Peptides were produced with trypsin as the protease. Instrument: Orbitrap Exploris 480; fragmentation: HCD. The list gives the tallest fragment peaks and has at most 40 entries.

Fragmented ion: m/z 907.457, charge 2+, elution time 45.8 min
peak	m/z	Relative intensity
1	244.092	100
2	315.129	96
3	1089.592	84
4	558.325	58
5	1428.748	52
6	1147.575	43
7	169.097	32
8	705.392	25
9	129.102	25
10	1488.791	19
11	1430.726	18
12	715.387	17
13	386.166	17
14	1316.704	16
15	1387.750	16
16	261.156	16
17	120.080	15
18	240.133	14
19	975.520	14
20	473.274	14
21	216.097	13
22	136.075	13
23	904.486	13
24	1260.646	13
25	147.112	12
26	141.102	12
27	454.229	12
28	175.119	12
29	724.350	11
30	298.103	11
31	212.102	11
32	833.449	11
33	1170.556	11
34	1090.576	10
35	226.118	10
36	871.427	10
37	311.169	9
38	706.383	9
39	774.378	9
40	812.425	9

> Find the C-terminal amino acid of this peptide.
K = lysine.

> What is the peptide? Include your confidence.
NEAAPAIGDAAQFPSLGGK
P(correct): 0.99

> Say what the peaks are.
120.080  imm. F
129.102  y_1-H2O
141.102  AP-CO internal
147.112  y_1
169.097  AP internal
216.097  a_2
240.133  AAP internal
244.092  b_2
261.156  y_3
298.103  b_3-NH3
311.169  AAPA internal
315.129  b_3
386.166  b_4
454.229  PAIGD internal
558.325  y_6
705.392  y_7
833.449  y_8
904.486  y_9
975.520  y_10
1147.575  y_12
1260.646  y_13
1428.748  y_15

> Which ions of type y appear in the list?
y1, y3, y6, y7, y8, y9, y10, y12, y13 and y15.